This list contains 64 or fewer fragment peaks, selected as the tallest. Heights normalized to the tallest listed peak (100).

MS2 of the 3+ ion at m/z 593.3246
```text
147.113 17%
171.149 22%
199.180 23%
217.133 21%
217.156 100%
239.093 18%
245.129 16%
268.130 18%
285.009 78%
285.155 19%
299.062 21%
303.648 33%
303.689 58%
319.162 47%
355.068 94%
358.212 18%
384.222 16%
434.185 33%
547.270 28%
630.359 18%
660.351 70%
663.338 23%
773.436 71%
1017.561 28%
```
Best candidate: VVQGVFMPFLLIDGDK
Est. probability: 99%
Other possibilities: none in contention
Calculated monoisotopic mass: 1776.9484 Da
Error: +2.0 ppm
Explained intensity: 43%
Bonds covered: 9 of 15
Matched peaks:
147.11 → y1 +K
319.16 → y3 +GD
434.19 → y4 +D
547.27 → y5 +I
660.35 → y6 +L
773.44 → y7 +L
1017.56 → y9 +PF
384.22 → b4
630.36 → b6 +VF
171.15 → a2
285.16 → internal-VQG
358.21 → internal-PFL

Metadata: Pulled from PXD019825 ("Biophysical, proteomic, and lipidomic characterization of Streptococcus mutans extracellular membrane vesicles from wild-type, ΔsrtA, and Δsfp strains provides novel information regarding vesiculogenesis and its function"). Species sampled: Streptococcus mutans serotype C. Recorded for this sample: material: cytoplasmic membrane; medium: Terleckyj defined medium; genotype: wild type. Proteolysis was carried out with trypsin. Instrument = Q Exactive HF.